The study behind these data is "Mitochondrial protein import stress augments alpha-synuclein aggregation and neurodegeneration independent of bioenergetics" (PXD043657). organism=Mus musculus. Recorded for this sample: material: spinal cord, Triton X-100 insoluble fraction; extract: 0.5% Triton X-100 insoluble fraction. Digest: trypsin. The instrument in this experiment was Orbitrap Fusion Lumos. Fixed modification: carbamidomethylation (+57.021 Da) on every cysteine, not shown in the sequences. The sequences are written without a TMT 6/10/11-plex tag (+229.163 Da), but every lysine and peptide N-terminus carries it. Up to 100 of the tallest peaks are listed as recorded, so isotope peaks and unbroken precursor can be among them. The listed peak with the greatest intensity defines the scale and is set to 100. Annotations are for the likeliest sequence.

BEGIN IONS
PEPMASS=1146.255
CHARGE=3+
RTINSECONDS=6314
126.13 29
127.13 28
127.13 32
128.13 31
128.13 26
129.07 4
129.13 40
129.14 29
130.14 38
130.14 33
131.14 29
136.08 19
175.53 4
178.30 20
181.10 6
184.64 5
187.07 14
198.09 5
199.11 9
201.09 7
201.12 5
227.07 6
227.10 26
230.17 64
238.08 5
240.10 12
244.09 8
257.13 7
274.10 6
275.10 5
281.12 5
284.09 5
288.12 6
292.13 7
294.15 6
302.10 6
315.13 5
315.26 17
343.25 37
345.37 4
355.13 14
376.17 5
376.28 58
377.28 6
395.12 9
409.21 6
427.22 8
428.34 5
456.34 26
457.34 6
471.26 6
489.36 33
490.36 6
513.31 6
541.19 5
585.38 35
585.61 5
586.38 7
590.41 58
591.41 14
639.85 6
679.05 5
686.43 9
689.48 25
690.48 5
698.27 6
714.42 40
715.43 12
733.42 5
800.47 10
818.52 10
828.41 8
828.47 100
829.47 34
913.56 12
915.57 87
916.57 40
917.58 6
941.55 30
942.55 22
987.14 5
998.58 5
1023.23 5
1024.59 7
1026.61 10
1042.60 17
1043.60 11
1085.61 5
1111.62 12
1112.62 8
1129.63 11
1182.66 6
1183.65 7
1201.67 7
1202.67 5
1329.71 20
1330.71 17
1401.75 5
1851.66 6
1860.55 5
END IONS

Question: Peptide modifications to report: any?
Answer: Modifications to report: none.

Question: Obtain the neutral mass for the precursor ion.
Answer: Result 3435.743 Da; calc: (m/z − 1.00728) × 3.

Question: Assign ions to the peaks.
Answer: 376.28 (y1 +K), 489.36 (y2 +L), 590.41 (y3 +T), 689.48 (y4 +V), 818.52 (y5 +E), 915.57 (y6 +P), 343.25 (b1 +I), 456.34 (b2 +L), 585.38 (b3 +E), 714.42 (b4 +E), 828.47 (b5 +N), 941.55 (b6 +I), 1042.60 (b7 +T), 1129.63 (b8 +S), 1329.71 (b10 +AE), 1026.61 (y7-NH3), 513.31 (y7-H2O^2), 1024.59 (b7-H2O), 1111.62 (b8-H2O), 1182.66 (b9-H2O), 1183.65 (b9-NH3), 315.26 (a1), 428.34 (a2), 686.43 (a4), 800.47 (a5), 913.56 (a6), 187.07 (int. GE), 199.11 (int. PE-CO), 201.09 (int. AE), 201.12 (int. VT), 227.10 (int. PE), 244.09 (int. EN), 257.13 (int. QQ), 274.10 (int. SGE), 284.09 (int. DGE-H2O), 288.12 (int. SAE), 292.13 (int. YQ), 302.10 (int. DGE), 315.13 (int. GEQ), 427.22 (int. PEVT), 136.08 (imm(Y)), 230.17 (cleaved tag), 126.13 (tag reporter), 127.13 (tag reporter), 127.13 (tag reporter), 128.13 (tag reporter), 128.13 (tag reporter), 129.13 (tag reporter), 129.14 (tag reporter), 130.14 (tag reporter), 130.14 (tag reporter), 131.14 (tag reporter), 377.28 (y1 iso1), 457.34 (b2 iso1), 490.36 (y2 iso1), 586.38 (b3 iso1), 591.41 (y3 iso1), 690.48 (y4 iso1), 715.43 (b4 iso1), 829.47 (b5 iso1), 916.57 (y6 iso1), 917.58 (y6 iso2), 942.55 (b6 iso1), 1043.60 (b7 iso1), 1112.62 (b8-H2O iso1), 1330.71 (b10 iso1)

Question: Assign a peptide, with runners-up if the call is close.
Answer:
* ILEENITSAEASGEQQDGEYQPEVTLK [99%]